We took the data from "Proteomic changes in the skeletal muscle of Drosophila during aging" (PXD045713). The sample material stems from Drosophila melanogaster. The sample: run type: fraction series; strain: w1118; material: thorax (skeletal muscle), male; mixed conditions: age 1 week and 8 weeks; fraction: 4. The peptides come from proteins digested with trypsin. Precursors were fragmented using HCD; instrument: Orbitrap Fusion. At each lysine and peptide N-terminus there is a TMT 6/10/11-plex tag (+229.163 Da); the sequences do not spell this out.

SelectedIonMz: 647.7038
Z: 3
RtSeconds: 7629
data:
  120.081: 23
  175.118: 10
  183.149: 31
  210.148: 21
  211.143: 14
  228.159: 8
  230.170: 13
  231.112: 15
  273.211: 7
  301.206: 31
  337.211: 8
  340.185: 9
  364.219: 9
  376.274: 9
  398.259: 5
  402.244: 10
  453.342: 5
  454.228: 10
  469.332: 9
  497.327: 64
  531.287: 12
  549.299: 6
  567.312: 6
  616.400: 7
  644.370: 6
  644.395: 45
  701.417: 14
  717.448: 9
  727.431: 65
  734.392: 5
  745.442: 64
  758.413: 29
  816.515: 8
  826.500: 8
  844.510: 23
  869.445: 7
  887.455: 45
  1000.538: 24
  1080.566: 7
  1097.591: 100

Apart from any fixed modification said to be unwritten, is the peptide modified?
Nope.

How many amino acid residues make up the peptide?
A total of 15 residues.

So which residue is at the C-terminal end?
Arginine (R)

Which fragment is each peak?
y1+ +R at 175.118, y3+ +NL at 402.244, y4+ +E at 531.287, y5+ +I at 644.370, y6+ +N at 758.413, y7+ +E at 887.455, y8+ +L at 1000.538, y9+ +P at 1097.591, y9++ at 549.299, b1+ +A at 301.206, b2+ +P at 398.259, b3+ +V at 497.327, b4+ +F at 644.395, b5+ +T at 745.442, b6+ +V at 844.510, y7-H2O+ at 869.445, y9-NH3+ at 1080.566, b5-H2O+ at 727.431, b6-H2O+ at 826.500, a1+ at 273.211, a3+ at 469.332, a4+ at 616.400, a5+ at 717.448, a6+ at 816.515, internal-PL-CO at 183.149, internal-PL at 211.143, internal-PLE at 340.185, internal-PLEN at 454.228, internal-PLENI at 567.312, immonium F at 120.081, whole tag at 230.170

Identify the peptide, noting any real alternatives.
* APVFTVPLENIENLR [99%]

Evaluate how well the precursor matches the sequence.
-2.0 ppm, based on a calculated m/z of 647.7051.